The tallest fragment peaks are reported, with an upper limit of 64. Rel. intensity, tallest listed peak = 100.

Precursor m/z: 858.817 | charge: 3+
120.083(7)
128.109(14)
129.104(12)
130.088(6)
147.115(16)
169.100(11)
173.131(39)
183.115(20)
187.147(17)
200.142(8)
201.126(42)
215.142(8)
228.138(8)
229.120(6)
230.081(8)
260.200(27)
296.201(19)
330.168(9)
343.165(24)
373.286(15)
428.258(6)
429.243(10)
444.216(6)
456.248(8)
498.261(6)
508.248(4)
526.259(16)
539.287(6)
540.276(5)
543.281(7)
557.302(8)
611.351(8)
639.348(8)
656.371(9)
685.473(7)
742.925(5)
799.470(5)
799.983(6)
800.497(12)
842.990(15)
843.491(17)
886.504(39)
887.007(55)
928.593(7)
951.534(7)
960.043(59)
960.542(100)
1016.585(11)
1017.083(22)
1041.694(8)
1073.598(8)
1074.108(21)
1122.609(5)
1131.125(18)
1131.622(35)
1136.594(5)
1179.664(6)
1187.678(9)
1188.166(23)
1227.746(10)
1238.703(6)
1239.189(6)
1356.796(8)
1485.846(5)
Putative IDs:
  VTLDNLFSSLQEGELKDVNVIIK | 99%
Formula: C115H192N28O38; Calculated monoisotopic mass: 2573.3952 Da; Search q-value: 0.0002; Protein match: Translation initiation factor IF-2 (infB, A0A5F0MBC6); Order taken from the database: V1-T2, G13-E14, V18-V20
Labelled peaks: imm(F) = 120.08; y1-H2O = 129.10; y1-NH3 = 130.09; y1 = 147.12; a2 = 173.13; b2-H2O = 183.12; y3²⁺ = 187.15; int(NL-CO) = 200.14; b2 = 201.13; int(TL) = 215.14; int(NL) = 228.14; int(LD) = 229.12; int(DN) = 230.08; y2 = 260.20; b3-H2O = 296.20; int(TLD) = 330.17; int(LDN) = 343.17; y3 = 373.29; int(GELK) = 428.26; b4 = 429.24; int(TLDN) = 444.22; int(LDNL) = 456.25; b5-NH3 = 526.26; b5 = 543.28; b6-NH3 = 639.35; b6 = 656.37; y6 = 685.47; y13²⁺ = 742.93; y14²⁺ = 799.47; y7 = 800.50; y15²⁺ = 842.99; y15²⁺+i = 843.49; y16²⁺ = 886.50; y16²⁺+i = 887.01; y8 = 928.59; y17-NH3²⁺ = 951.53; y17²⁺ = 960.04; y17²⁺+i = 960.54; y18²⁺ = 1016.59; y18²⁺+i = 1017.08; y9 = 1041.69; y19²⁺ = 1073.60; y20-NH3²⁺ = 1122.61; y20²⁺ = 1131.13; y20²⁺+i = 1131.62; y21²⁺ = 1187.68; y11 = 1227.75; y12 = 1356.80

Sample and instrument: Sample details: material: bacterial cells; medium: meat simulation medium; time: exponential growth phase. The digestion used trypsin. Acquired on Q Exactive HF-X with HCD.